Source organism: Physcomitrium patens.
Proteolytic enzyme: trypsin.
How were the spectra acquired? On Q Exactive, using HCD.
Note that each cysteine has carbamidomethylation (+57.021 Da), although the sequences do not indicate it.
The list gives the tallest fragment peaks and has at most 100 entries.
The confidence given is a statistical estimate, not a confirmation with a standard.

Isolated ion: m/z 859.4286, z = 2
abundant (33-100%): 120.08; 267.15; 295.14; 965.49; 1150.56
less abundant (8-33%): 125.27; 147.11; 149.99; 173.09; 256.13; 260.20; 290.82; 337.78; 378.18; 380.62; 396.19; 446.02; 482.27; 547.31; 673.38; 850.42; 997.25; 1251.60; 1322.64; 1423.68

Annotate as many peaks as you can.
imm. F = 120.08, a_2 = 267.15, y_10 = 1150.56, b_2 = 295.14, y_8 = 965.49, y_11 = 1251.60, y_12 = 1322.64, b_3-H2O = 378.18, y_1 = 147.11, y_2 = 260.20, y_6 = 673.38, b_3 = 396.19, y_13 = 1423.68, internal-TA = 173.09, precursor-H2O++ = 850.42

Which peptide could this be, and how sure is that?
FFTATGQYENGELLK
Est. probability: 0.99

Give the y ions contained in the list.
y1, y2, y6, y8, y10, y11, y12 and y13.

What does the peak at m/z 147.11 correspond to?
The ion observed at m/z 147.11 is y_1. It represents the last residue (K), charge 1+.